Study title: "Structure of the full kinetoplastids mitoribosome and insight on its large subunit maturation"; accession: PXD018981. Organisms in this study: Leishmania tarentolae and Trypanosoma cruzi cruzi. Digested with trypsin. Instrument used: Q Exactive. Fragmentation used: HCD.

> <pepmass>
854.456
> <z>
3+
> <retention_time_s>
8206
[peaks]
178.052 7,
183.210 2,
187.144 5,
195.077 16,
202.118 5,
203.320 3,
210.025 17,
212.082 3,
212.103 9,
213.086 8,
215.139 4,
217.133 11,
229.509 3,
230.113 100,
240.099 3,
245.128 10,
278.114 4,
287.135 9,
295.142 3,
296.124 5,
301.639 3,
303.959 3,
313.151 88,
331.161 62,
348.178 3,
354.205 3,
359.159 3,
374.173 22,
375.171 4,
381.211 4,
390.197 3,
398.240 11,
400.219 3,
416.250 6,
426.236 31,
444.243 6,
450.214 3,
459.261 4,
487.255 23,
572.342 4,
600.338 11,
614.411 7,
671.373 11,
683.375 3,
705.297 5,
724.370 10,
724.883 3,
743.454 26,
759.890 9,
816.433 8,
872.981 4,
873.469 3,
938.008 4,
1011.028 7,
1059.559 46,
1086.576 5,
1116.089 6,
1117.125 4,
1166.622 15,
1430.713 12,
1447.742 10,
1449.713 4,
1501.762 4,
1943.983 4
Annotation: y5 = 614.411, y6 = 743.454, y9 = 1086.576, y12 = 1447.742, y12^2 = 724.370, y13^2 = 759.890, y14^2 = 816.433, y15^2 = 872.981, y17^2 = 1011.028, y18^2 = 1059.559, y19^2 = 1116.089, y20^2 = 1166.622, b2 = 230.113, b3 = 331.161, b4 = 444.243, y12-17 = 1430.713, y13-17 = 1501.762, b2-18 = 212.103, b2-17 = 213.086, b3-18 = 313.151, b4-18 = 426.236, a2 = 202.118, a4 = 416.250, TL-28 internal = 187.144, TL internal = 215.139, PF-28 internal = 217.133, PF internal = 245.128, PFE internal = 374.173, TLPF internal = 459.261, LPFE internal = 487.255, PFELL internal = 600.338, PFELLA internal = 671.373, PYTPMD internal = 705.297
Top hit: TQTLPFELLAPYTPMDEGRLLR
ID confidence: 0.99
Matched intensity: 80%
Cleavages seen: 11 of 21
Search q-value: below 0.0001
Protein match: Uncharacterized protein (LtaPh_2206691, A0A640KGV0)
Measured neutral mass: 2560.346 Da
Order taken from the database: T1-Q2, F6-E7, P11-T13, P14-D16, G18-R22